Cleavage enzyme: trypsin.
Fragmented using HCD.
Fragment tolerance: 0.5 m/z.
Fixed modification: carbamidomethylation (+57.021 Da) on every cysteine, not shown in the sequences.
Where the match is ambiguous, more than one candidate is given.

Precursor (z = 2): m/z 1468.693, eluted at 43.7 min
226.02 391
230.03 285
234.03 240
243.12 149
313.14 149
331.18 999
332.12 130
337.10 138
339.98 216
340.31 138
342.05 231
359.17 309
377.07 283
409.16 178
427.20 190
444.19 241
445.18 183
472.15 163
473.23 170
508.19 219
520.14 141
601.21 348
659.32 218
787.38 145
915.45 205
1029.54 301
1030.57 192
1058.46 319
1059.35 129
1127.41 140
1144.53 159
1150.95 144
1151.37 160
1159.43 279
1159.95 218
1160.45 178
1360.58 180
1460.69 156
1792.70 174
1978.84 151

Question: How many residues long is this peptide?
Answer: 26 amino acid residues.

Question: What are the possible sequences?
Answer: QTFLEPQNSVSSEETDDNKQNTLPSK - high

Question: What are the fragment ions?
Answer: 230.03 b2; 234.03 y2; 313.14 y3-H2O; 331.18 y3; 359.17 b3-H2O; 377.07 b3; 427.20 y4-NH3; 444.19 y4; 472.15 b4-H2O; 473.23 b4-NH3; 601.21 b5-H2O; 659.32 y6; 787.38 y7; 915.45 y8; 1029.54 y9; 1030.57 y9 M+1; 1127.41 b10-NH3 or y10-NH3; 1144.53 y10 or b10; 1159.43 y21 2+; 1360.58 y12; 1792.70 y16 or b16; 1978.84 y18

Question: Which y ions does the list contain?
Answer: y2, y3, y4, y6, y7, y8, y9, y12, y18 and y21.

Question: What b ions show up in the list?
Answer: b2 and b3.

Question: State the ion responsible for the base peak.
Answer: That's y3 at m/z 331.18, in other words the last 3 residues (PSK), charge 1+.